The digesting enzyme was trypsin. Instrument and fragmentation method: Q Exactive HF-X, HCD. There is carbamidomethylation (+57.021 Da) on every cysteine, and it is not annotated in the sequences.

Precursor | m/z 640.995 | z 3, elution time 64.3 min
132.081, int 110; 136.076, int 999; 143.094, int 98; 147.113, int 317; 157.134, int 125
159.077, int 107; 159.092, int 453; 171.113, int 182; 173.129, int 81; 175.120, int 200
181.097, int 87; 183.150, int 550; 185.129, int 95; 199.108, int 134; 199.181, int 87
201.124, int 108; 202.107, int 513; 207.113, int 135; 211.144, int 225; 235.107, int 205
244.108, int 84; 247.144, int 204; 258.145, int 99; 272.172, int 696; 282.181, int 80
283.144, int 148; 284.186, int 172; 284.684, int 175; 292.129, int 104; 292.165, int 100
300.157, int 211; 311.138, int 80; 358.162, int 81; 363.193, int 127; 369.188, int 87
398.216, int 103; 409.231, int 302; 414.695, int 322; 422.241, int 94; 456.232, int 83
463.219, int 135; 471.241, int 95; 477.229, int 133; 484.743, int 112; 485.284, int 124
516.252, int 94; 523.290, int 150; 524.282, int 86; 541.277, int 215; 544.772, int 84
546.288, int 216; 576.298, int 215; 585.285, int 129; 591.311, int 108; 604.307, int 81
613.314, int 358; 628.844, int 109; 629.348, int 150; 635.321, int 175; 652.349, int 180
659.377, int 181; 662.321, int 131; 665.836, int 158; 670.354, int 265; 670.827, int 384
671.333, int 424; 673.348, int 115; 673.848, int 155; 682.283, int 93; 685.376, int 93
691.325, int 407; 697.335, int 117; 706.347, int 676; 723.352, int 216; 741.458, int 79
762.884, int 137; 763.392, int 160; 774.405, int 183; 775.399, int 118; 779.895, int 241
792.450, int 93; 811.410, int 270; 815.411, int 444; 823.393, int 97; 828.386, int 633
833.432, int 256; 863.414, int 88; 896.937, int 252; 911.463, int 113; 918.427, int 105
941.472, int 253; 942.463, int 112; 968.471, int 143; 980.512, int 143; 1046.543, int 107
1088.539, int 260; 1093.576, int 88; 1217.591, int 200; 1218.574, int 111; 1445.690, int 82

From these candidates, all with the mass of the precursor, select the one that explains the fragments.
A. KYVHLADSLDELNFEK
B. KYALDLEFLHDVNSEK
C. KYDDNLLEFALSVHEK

Selected: B, KYALDLEFLHDVNSEK.

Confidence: 99%
Matched peaks:
m/z 147.113: y1
m/z 363.193: y3
m/z 477.229: y4
m/z 576.298: y5
m/z 691.325: y6
m/z 828.386: y7
m/z 414.695: y7²⁺
m/z 941.472: y8
m/z 471.241: y8²⁺
m/z 1088.539: y9
m/z 544.772: y9²⁺
m/z 1217.591: y10
m/z 665.836: y11²⁺
m/z 1445.690: y12
m/z 723.352: y12²⁺
m/z 815.411: y14²⁺
m/z 896.937: y15²⁺
m/z 292.165: b2
m/z 591.311: b5
m/z 833.432: b7
m/z 980.512: b8
m/z 1093.576: b9
m/z 673.348: b11²⁺
m/z 779.895: b13²⁺
m/z 258.145: y2-H2O
m/z 635.321: prec-NH3³⁺
m/z 300.157: internal ALD
m/z 358.162: internal DLE
m/z 398.216: internal FLH
m/z 463.219: internal YALD
m/z 136.076: Imm-Y
m/z 673.848: b11²⁺ isotope